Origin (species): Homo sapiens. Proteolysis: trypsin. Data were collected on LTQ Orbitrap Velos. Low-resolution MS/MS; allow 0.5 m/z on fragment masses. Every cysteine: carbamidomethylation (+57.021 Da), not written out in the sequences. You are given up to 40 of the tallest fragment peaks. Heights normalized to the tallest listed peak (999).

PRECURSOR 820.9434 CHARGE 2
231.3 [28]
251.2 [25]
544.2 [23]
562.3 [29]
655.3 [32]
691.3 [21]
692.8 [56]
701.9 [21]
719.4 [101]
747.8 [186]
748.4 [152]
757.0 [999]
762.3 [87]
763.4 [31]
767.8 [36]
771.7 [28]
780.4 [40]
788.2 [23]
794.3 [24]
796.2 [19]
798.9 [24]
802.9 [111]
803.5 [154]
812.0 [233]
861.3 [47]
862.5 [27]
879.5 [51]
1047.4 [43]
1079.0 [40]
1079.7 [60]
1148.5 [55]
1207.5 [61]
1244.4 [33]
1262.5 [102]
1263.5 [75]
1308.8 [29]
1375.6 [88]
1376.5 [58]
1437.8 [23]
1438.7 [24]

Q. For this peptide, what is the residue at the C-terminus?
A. K, lysine.

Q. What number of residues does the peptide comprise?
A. Peptide length = 14 residues.

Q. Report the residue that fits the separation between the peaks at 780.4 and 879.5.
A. The peaks are 99.1 apart, matching valine (V) with residue mass 99.1.

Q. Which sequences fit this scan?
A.
* KHINTWVAEKTEGK	99%

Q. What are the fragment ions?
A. 544.2: y5-H2O | 562.3: y5 | 691.3: y6 | 719.4: b12 2+ | 747.8: b13 2+ or y13-H2O 2+ | 757.0: y13 2+ | 762.3: y7 or b6-H2O | 780.4: b6 | 812.0: precursor-H2O 2+ | 879.5: b7 | 1047.4: y9 | 1148.5: y10 | 1207.5: b10 | 1244.4: y11-H2O | 1262.5: y11 | 1263.5: y11 isotope | 1375.6: y12 | 1376.5: y12 isotope | 1437.8: b12 | 1438.7: b12 isotope

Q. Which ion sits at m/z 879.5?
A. The ion b7 accounts for m/z 879.5: the first 7 residues (KHINTWV), charge 1+.